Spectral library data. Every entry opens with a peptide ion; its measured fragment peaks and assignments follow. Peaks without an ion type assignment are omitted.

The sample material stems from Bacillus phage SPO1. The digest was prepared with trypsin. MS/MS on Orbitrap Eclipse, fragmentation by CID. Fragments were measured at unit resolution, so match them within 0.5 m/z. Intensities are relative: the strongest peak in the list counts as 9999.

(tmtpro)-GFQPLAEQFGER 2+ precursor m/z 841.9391
362.03 | 1155 "b1"
507.96 | 969 "y4"
509.00 | 1249 "b2"
609.26 | 778 "a3"
635.98 | 2311 "y5"
637.07 | 9999 "b3"
716.06 | 791 "b4-H2O"
765.12 | 4914 "y6"
818.10 | 1238 "y7-H2O"
819.24 | 1242 "a5"
832.91 | 1727 "precursor-H2O^2+"
847.16 | 801 "b5"
918.17 | 1413 "b6"
1046.16 | 5639 "y9"
1175.28 | 1276 "b8"
1321.34 | 1326 "y11"
1322.34 | 1409 "b9"
Conf.: 95%

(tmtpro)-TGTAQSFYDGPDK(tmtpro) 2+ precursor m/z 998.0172
451.13 | 2035 "y1"
452.11 | 270 "y1 13C"
564.07 | 359 "b3"
635.14 | 269 "b4"
663.10 | 417 "y3"
720.29 | 9076 "y4"
721.26 | 864 "y4 13C"
763.25 | 1153 "b5"
835.19 | 1800 "y5"
850.06 | 349 "b6"
988.90 | 620 "precursor-H2O^2+"
1160.45 | 1553 "b8"
1161.59 | 201 "b8 13C"
1232.44 | 1335 "y8"
1233.57 | 191 "y8 13C"
1275.37 | 9999 "b9"
1276.35 | 2077 "b9 13C"
1429.47 | 255 "b11"
1431.37 | 274 "y10"
1544.40 | 2091 "b12"
1589.47 | 701 "y12"
Conf.: 99%

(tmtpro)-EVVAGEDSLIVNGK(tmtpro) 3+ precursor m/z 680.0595
451.15 | 1332 "y1"
508.13 | 2126 "y2"
509.21 | 659 "y2 13C"
546.22 | 825 "b8^2+"
593.55 | 2060 "b9-H2O^2+"
602.93 | 3523 "b9^2+"
622.15 | 2978 "y3"
623.23 | 936 "y3 13C"
632.14 | 545 "b3"
659.45 | 9999 "b10^2+"
703.98 | 1164 "y11^2+"
709.06 | 7651 "b11^2+"
721.07 | 1667 "y4"
765.85 | 841 "b12^2+"
Conf.: 99%

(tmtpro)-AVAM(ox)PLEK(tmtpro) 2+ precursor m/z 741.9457
376.12 | 8487 "b1"
451.14 | 6579 "y1"
475.11 | 9651 "b2"
546.15 | 9168 "b3"
733.01 | 9999 "precursor-H2O^2+"
1032.34 | 7252 "b7"
Conf.: 99%